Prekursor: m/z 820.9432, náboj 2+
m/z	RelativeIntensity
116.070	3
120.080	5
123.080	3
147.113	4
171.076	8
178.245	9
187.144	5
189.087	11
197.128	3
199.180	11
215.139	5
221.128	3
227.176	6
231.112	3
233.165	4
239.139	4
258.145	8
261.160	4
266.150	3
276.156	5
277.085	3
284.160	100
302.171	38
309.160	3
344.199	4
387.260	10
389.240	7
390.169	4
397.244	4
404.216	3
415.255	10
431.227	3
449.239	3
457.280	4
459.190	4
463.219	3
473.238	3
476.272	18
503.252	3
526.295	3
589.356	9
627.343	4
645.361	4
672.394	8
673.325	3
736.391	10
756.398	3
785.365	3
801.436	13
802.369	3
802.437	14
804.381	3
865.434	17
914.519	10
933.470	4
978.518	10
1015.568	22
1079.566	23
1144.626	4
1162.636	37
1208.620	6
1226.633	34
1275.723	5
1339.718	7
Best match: STLIFTIEM(ox)LSIEK
Confidence: near certain
Mods: oxidation on M9
Molecular formula: C74H125N15O24S
Mass error: -1.5 ppm
Measured neutral mass: 1639.872 Da
Cleavage: one end was not made by the enzyme
Annotated peaks: 284.160 is b3-H2O, 302.171 is b3, 1162.636 is y10-CH4SO, 1226.633 is y10, 1079.566 is y9, 1015.568 is y9-CH4SO, 476.272 is y4, 865.434 is y7, 801.436 is y7-CH4SO, 189.087 is b2, 199.180 is internal LI-CO, 415.255 is b4, 914.519 is y8-CH4SO, 978.518 is y8, 736.391 is y6, 387.260 is a4, 589.356 is y5, 171.076 is b2-H2O, 672.394 is y6-CH4SO, 258.145 is y2-H2O, 1339.718 is y11, 389.240 is y3, 1208.620 is y10-H2O, 227.176 is internal LI, 120.080 is F immonium, 276.156 is y2, 215.139 is internal TL, 1275.723 is y11-CH4SO, 187.144 is internal TL-CO, 261.160 is internal IF, 390.169 is internal IEM(ox), 645.361 is b6-H2O, 397.244 is b4-H2O, 233.165 is internal IF-CO, 147.113 is y1, 277.085 is internal EM(ox), 503.252 is internal IEM(ox)L, 197.128 is internal TL-H2O

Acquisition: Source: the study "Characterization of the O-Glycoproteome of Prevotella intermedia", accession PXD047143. The sample analysed here came from Prevotella intermedia ATCC 25611 = DSM 20706. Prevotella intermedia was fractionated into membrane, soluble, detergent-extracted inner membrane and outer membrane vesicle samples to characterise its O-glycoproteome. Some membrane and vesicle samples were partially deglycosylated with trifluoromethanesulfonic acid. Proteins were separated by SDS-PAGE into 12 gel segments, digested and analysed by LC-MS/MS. Recorded for this sample: strain: ATCC 25611. Protein digestion was performed with trypsin. Source instrument: Orbitrap Fusion Lumos.